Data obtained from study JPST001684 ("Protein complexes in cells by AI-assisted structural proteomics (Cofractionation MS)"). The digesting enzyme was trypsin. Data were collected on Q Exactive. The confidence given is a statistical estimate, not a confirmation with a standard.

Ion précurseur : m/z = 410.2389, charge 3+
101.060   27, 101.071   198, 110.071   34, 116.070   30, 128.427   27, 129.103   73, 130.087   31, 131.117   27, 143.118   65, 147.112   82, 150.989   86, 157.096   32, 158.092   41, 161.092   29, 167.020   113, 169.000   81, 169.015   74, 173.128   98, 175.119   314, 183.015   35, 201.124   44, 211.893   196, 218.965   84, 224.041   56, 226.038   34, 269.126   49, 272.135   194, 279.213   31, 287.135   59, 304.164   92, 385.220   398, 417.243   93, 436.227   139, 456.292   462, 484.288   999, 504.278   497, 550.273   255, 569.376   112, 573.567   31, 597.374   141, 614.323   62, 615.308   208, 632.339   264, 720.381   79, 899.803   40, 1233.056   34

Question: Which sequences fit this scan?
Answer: RDIVIQSLER, probability 99%

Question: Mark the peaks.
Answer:
| m/z | ion |
|---|---|
| 484.29 | b(4) |
| 504.28 | y(4) |
| 456.29 | a(4) |
| 385.22 | b(3) |
| 175.12 | y(1) |
| 632.34 | y(5) |
| 615.31 | y(5)-NH3 |
| 101.07 | imm Q |
| 272.14 | b(2) |
| 597.37 | b(5) |
| 569.38 | a(5) |
| 173.13 | internal-SL-CO |
| 417.24 | y(3) |
| 304.16 | y(2) |
| 614.32 | y(5)-H2O |
| 287.14 | y(2)-NH3 |
| 201.12 | internal-SL |
| 158.09 | y(1)-NH3 |